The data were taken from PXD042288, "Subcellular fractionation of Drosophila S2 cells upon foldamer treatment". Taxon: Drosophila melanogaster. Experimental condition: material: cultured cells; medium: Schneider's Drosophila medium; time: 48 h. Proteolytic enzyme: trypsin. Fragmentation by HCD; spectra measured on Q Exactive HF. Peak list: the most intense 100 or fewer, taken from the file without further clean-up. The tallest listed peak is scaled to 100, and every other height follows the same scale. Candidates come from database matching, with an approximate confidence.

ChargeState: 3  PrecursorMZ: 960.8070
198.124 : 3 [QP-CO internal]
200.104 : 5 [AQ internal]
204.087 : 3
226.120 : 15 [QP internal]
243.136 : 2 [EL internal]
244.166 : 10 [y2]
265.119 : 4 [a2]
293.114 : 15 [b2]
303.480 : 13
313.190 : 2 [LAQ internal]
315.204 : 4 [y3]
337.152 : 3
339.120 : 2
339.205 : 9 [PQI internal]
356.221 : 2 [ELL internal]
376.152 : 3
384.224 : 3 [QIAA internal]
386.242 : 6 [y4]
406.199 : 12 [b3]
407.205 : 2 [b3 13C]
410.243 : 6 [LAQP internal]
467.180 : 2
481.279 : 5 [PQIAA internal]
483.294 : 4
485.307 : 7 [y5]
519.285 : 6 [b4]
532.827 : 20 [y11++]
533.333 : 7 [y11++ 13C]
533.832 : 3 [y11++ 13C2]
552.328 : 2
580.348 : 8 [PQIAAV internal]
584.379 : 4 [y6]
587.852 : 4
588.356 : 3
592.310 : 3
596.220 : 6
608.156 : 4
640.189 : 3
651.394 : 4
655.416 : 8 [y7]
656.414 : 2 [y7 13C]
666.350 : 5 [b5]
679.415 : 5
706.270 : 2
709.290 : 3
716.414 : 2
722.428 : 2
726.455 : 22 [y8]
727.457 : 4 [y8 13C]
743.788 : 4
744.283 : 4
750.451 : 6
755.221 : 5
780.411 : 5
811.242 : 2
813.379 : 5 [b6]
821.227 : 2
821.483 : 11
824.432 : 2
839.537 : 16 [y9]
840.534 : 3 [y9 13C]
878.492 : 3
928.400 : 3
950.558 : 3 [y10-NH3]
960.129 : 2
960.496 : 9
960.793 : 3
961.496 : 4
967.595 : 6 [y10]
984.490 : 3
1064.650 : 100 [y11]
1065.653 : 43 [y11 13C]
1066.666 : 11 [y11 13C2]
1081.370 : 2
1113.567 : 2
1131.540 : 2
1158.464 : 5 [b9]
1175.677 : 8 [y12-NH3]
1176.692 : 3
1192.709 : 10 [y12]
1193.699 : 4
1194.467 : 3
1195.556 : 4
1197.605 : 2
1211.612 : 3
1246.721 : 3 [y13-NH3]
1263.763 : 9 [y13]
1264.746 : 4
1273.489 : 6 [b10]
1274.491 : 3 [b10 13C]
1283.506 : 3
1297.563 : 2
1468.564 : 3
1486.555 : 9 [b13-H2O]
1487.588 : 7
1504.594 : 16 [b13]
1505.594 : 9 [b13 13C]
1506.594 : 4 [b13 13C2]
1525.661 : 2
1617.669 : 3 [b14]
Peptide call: YELLFM[Oxidation]DDDDSSGLAQPQIAAVVAAPK, firm, 99%
PTMs: oxidation on M6 | Molecular formula: C127H198N30O44S | Calculated mass: 2879.3899 Da | Matched intensity: 71% | Cleavages seen: 20 of 26 | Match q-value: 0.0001 | Neutral mass: 2879.399 Da | Residues whose order the peaks leave open: Y1-E2, S11-G13, P26-K27